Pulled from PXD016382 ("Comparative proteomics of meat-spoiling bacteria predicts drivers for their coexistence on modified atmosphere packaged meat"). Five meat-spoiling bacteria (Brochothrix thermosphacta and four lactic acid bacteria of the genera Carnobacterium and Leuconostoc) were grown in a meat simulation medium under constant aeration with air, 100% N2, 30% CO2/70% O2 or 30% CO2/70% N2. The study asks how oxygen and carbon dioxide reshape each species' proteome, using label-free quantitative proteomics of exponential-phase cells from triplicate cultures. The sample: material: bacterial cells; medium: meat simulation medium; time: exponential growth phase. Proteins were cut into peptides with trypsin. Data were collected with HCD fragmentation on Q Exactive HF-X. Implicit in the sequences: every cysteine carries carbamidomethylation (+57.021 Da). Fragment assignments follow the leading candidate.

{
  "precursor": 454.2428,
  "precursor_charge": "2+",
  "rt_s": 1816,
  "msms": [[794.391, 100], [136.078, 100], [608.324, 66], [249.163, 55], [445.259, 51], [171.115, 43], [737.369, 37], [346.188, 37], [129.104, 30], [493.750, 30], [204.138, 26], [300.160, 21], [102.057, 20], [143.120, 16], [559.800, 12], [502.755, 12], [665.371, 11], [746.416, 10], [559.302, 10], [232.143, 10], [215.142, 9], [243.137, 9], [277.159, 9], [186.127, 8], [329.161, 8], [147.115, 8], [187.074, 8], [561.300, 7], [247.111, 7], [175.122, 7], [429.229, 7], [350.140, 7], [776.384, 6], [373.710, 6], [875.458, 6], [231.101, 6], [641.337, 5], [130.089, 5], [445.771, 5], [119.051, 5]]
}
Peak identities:
y1	175.122
y2	232.143
y3	346.188
y4	445.259
y5	608.324
y6	737.369
y7	794.391
b2	171.115
b3	300.160
y3-NH3	329.161
y7-H2O	776.384
a2	143.120
int. GE	187.074
int. GEY	350.140
E immonium	102.057
Y immonium	136.078
Candidate peptides:
1. LGEYVNGR (confidence 0.99)
Mods: none | Elemental formula: C39H62N12O13 | Precursor error: +16.6 ppm | Bond coverage: 7 of 7 | Protein's organism: Brochothrix thermosphacta